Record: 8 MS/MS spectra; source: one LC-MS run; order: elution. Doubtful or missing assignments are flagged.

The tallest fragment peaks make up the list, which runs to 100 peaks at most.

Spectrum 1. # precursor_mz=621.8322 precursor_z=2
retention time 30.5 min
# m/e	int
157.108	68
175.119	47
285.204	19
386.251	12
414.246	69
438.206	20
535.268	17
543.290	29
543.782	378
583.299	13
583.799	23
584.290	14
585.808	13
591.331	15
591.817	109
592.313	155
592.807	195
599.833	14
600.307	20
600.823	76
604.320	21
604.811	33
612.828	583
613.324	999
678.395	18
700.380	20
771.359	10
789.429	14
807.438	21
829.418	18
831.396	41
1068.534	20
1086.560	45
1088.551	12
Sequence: RKEEVLYQR + a sodium ion in place of a proton (+21.982 Da) (site open)
Reliability: 90%
Interpreted peaks: 157.108 y1-H2O+; 175.119 y1+; 285.204 b2+; 386.251 a3+; 414.246 b3+; 535.268 y8-NH3++; 543.782 y8++; 612.828 precursor-H2O++; 613.324 precursor-NH3++; 678.395 y5+; 829.418 y6+; 1086.560 y8+

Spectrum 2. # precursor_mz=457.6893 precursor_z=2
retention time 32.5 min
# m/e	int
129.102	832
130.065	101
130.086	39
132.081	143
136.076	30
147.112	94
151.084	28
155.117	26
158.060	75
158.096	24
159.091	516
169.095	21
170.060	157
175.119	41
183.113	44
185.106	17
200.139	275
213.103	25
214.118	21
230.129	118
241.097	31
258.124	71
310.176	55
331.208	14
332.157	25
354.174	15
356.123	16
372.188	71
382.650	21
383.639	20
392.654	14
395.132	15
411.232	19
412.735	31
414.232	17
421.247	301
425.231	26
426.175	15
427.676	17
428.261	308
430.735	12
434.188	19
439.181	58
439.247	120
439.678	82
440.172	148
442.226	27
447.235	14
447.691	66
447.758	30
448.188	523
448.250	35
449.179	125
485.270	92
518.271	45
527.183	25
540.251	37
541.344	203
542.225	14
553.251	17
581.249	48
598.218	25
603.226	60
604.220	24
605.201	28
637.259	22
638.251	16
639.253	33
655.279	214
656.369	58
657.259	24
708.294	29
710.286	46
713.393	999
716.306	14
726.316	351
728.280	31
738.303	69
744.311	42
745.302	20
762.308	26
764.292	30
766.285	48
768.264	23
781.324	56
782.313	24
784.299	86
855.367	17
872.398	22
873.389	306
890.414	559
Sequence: WADAHYK + an aluminium ion in place of three protons (+23.958 Da) (site open)
Reliability: 40%
Other candidates: other (confidence 60%)
Interpreted peaks: 129.102 y1-H2O+; 130.086 y1-NH3+; 136.076 imm. Y; 147.112 y1+; 159.091 imm. W; 230.129 a2+; 258.124 b2+; 310.176 y2+; 447.235 y3+; 449.179 precursor-NH3++; 518.271 y4+; 605.201 b5+; 639.253 y5-H2O+; 657.259 y5+; 710.286 y6-H2O+; 768.264 b6+

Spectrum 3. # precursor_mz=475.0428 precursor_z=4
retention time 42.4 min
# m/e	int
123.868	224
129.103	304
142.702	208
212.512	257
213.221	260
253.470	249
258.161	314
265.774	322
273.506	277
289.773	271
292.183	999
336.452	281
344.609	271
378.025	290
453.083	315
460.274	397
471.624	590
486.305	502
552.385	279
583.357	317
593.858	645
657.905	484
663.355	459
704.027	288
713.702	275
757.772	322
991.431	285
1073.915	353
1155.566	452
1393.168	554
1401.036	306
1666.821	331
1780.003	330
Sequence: PRPVEAIRPAVKPPTIR
Reliability: 90%
Error: -0.0 ppm
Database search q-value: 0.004
Order not fixed by the main ion series: P1-R8, P9-V11, P14-R17
Interpreted peaks: 292.183 y5++; 460.274 b8++; 486.305 y4+; 583.357 y5+; 593.858 b11++; 657.905 b12++

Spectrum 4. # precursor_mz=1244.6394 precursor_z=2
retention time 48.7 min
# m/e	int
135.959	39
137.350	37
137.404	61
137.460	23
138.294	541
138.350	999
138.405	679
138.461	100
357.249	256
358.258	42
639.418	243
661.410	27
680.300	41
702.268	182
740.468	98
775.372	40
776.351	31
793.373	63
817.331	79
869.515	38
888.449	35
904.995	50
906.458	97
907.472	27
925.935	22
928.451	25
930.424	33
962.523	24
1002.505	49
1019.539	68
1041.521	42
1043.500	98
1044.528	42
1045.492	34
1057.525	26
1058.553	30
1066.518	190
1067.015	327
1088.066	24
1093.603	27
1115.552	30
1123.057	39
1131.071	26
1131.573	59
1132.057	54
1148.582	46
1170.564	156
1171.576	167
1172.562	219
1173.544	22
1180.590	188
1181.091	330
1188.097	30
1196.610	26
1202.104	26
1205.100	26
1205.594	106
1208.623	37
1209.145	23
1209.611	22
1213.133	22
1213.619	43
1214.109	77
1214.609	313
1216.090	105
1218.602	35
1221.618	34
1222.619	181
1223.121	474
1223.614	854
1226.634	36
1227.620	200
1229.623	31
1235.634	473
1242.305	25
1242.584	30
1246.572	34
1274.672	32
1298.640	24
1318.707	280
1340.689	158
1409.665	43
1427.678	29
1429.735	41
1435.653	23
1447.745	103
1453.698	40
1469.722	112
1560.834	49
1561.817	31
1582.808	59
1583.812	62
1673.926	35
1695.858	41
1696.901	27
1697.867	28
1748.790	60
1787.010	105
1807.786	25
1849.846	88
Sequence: LNSSYDLLIEPQSHETPGKPLK plus a sodium ion in place of a proton (+21.982 Da), site not determined
Reliability: 90%
Interpreted peaks: 357.249 y3+; 639.418 y6+; 680.300 PQSHET internal; 702.268 b6+; 740.468 y7+; 869.515 y8+; 928.451 b8+; 962.523 y17++; 1041.521 b9+; 1057.525 b19-H2O++; 1066.518 b19++; 1067.015 b19++ isotope; 1093.603 y10+; 1131.071 y20++; 1131.573 y20++ isotope; 1170.564 b10+; 1171.576 b21++; 1188.097 y21++; 1235.634 precursor-H2O++; 1318.707 y12+; 1429.735 y13-H2O+; 1447.745 y13+; 1560.834 y14+; 1673.926 y15+; 1748.790 b15+; 1787.010 y16+; 1849.846 b16+

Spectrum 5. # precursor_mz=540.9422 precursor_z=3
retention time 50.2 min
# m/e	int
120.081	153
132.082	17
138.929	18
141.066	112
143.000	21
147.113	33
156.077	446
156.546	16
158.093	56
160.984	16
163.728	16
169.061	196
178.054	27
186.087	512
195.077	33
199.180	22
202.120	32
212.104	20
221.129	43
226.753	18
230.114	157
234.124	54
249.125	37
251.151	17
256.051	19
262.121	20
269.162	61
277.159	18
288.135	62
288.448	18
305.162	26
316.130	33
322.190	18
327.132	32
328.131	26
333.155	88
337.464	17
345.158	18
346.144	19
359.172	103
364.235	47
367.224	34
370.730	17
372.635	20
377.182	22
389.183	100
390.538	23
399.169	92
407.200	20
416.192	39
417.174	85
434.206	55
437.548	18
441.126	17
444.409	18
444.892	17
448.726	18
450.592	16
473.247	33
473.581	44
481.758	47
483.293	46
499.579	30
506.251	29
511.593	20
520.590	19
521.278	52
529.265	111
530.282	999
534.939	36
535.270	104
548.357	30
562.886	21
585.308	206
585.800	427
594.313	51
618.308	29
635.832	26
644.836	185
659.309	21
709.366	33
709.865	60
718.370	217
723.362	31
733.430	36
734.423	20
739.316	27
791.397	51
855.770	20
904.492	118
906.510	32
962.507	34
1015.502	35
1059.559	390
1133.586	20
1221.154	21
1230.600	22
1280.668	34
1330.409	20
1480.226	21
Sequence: ANFTQPGGDHLTLLH
Reliability: 99%
Error: -0.5 ppm
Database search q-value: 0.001
Order not fixed by the main ion series: A1-N2, G7-D9, H10-L11, T12-L13
Interpreted peaks: 120.081 imm. F; 156.077 y1+; 158.093 a2+; 169.061 b2-NH3+; 186.087 b2+; 202.120 TQ-CO internal; 212.104 PGG internal; 221.129 FT-CO internal; 230.114 TQ internal; 234.124 NF-CO internal; 249.125 FT internal; 251.151 y2-H2O+; 262.121 NF internal; 269.162 y2+; 305.162 a3+; 316.130 b3-NH3+; 327.132 PGGD internal; 333.155 b3+; 359.172 FTQ-H2O internal; 364.235 y3-H2O+; 367.224 y6++; 377.182 FTQ internal; 416.192 b4-H2O+; 417.174 b4-NH3+; 434.206 b4+; 481.758 y9++; 483.293 y4+; 521.278 y10-H2O++; 530.282 y10++; 534.939 precursor-H2O+++; 535.270 precursor-NH3+++; 585.308 y11-H2O++; 585.800 y11-NH3++; 594.313 y11++; 635.832 y12-H2O++; 644.836 y12++; 659.309 b6+; 709.366 y13-H2O++; 709.865 y13-NH3++; 718.370 y13++; 733.430 y6+; 962.507 y9+; 1059.559 y10+

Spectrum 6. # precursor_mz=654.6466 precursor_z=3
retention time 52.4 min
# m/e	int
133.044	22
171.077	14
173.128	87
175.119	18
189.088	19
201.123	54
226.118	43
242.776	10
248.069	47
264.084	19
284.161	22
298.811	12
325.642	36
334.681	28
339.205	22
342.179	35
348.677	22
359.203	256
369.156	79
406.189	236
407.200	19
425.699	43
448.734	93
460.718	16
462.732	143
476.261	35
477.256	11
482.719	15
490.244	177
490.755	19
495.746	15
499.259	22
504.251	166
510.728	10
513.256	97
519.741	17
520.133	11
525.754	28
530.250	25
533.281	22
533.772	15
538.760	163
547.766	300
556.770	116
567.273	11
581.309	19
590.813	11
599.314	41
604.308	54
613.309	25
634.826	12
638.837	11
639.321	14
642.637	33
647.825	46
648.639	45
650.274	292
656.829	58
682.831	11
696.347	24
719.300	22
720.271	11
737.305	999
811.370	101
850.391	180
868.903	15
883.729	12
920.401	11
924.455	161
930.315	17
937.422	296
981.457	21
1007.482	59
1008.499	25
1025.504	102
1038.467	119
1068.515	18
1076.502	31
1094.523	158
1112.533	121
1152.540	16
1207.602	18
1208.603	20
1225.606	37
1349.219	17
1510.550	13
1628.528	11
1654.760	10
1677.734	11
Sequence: PQIHGYDLTSISC(cam)MPSR
Reliability: 99%
Error: +2.3 ppm
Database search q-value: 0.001
Order not fixed by the main ion series: P1-Q2, P15-S16
Interpreted peaks: 133.044 imm. C(cam); 171.077 TS-H2O internal; 173.128 SI-CO internal; 175.119 y1+; 189.088 TS internal; 201.123 SI internal; 226.118 b2+; 248.069 SC(cam) internal; 325.642 y5++; 339.205 b3+; 342.179 y3-NH3+; 348.677 b6++; 359.203 y3+; 369.156 y6++; 406.189 b7++; 425.699 y7++; 462.732 b8++; 476.261 b4+; 490.244 y4+; 504.251 b9-H2O++; 510.728 y9-H2O++; 513.256 b9++; 519.741 y9++; 533.281 b5+; 547.766 b10-H2O++; 556.770 b10++; 567.273 y10-H2O++; 604.308 b11-H2O++; 613.309 b11++; 647.825 b12-H2O++; 648.639 precursor-H2O+++; 650.274 y5+; 656.829 b12++; 696.347 b6+; 719.300 y6-H2O+; 720.271 y6-NH3+; 737.305 y6+; 811.370 b7+; 850.391 y7+; 868.903 y15++; 920.401 y8-NH3+; 924.455 b8+; 937.422 y8+; 981.457 precursor++; 1007.482 b9-H2O+; 1025.504 b9+; 1038.467 y9+; 1094.523 b10-H2O+; 1112.533 b10+; 1207.602 b11-H2O+; 1208.603 b11-NH3+

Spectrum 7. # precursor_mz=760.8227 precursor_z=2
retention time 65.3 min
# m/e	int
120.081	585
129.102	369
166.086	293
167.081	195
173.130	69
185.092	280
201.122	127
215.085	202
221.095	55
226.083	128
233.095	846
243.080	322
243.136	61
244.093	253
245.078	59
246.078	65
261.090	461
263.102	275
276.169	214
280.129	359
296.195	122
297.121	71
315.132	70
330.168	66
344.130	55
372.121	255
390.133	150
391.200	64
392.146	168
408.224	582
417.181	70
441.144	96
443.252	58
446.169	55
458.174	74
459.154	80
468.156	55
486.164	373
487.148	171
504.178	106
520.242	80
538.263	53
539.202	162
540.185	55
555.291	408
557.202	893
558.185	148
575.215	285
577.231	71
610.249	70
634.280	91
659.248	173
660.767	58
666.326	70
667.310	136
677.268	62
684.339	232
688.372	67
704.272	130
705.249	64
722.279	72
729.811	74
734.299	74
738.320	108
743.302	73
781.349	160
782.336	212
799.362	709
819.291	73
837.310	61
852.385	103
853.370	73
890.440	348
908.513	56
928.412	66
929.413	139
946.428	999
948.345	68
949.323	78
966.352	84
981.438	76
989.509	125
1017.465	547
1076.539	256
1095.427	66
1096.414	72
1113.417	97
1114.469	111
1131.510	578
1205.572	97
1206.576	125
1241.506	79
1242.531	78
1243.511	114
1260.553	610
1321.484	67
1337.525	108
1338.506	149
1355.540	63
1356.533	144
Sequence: EMENAFDEFKNF
Reliability: 99%
Error: +1.2 ppm
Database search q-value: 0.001
Order not fixed by the main ion series: E1-M2
Interpreted peaks: 120.081 imm. F; 166.086 y1+; 226.083 EN-H2O internal; 233.095 a2+; 243.080 b2-H2O+; 244.093 EN internal; 245.078 DE internal; 261.090 b2+; 263.102 y2-NH3+; 276.169 FK internal; 280.129 y2+; 297.121 ENA-H2O internal; 315.132 ENA internal; 372.121 b3-H2O+; 390.133 b3+; 391.200 y3-NH3+; 392.146 FDE internal; 408.224 y3+; 446.169 MENA internal; 486.164 b4-H2O+; 487.148 b4-NH3+; 504.178 b4+; 520.242 DEFK internal; 538.263 y4-NH3+; 555.291 y4+; 557.202 b5-H2O+; 558.185 b5-NH3+; 575.215 b5+; 666.326 y5-H2O+; 667.310 y5-NH3+; 684.339 y5+; 704.272 b6-H2O+; 705.249 b6-NH3+; 722.279 b6+; 781.349 y6-H2O+; 782.336 y6-NH3+; 799.362 y6+; 819.291 b7-H2O+; 837.310 b7+; 928.412 y7-H2O+; 929.413 y7-NH3+; 946.428 y7+; 948.345 b8-H2O+; 949.323 b8-NH3+; 966.352 b8+; 1017.465 y8+; 1113.417 b9+; 1131.510 y9+; 1241.506 b10+; 1242.531 y10-H2O+; 1243.511 y10-NH3+; 1260.553 y10+; 1355.540 b11+

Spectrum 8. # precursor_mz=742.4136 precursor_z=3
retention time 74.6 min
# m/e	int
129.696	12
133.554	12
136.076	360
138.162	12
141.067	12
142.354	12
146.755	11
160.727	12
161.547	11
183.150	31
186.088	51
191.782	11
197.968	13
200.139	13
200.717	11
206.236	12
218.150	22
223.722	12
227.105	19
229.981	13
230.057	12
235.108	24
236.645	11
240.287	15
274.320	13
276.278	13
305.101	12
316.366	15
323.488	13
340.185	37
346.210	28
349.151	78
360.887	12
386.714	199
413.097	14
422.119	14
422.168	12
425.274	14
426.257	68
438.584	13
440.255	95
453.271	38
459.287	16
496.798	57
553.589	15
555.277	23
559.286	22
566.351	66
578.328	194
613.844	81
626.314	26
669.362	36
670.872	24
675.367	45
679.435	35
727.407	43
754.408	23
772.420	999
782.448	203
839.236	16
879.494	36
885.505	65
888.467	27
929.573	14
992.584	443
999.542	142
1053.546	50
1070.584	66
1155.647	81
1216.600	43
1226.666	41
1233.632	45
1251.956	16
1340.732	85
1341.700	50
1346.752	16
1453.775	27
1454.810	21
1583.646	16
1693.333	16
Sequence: IPEIILCPIYANLPSELQAK
Reliability: 95%
Error: +0.6 ppm
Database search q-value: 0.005
Order not fixed by the main ion series: I1-E3, S15-E16, A19-K20
Interpreted peaks: 136.076 imm. Y; 183.150 a2+; 186.088 AN internal; 200.139 y2-H2O+; 218.150 y2+; 227.105 PE internal; 235.108 YA internal; 340.185 b3+; 346.210 y3+; 349.151 YAN internal; 386.714 y7++; 425.274 a4+; 453.271 b4+; 459.287 y4+; 555.277 PSELQ internal; 559.286 PIYAN internal; 566.351 b5+; 626.314 PSELQA internal; 669.362 PEIILC internal; 675.367 y6+; 679.435 b6+; 754.408 y7-H2O+; 772.420 y7+; 782.448 b7+; 879.494 b8+; 885.505 y8+; 992.584 b9+; 999.542 y9+; 1053.546 y10-NH3+; 1070.584 y10+; 1155.647 b10+; 1216.600 y11-NH3+; 1226.666 b11+; 1233.632 y11+; 1340.732 b12+; 1346.752 y12+

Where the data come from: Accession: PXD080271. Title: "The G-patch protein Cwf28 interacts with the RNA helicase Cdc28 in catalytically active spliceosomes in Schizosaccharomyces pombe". The origin of the sample is Schizosaccharomyces pombe. Experimental condition: strain: h- cwf28-TAP::KanMX4; genotype: Cwf28 C-terminally TAP-tagged; material: tandem affinity purification eluate from cells; treatment: bait: Cwf28-TAP; medium: YE + 5S, 32 °C; extract: tandem affinity purification, tryptic digest. The proteins underwent trypsin digestion. The peptide ions were fragmented by HCD; the mass spectrometer was LTQ Orbitrap Elite.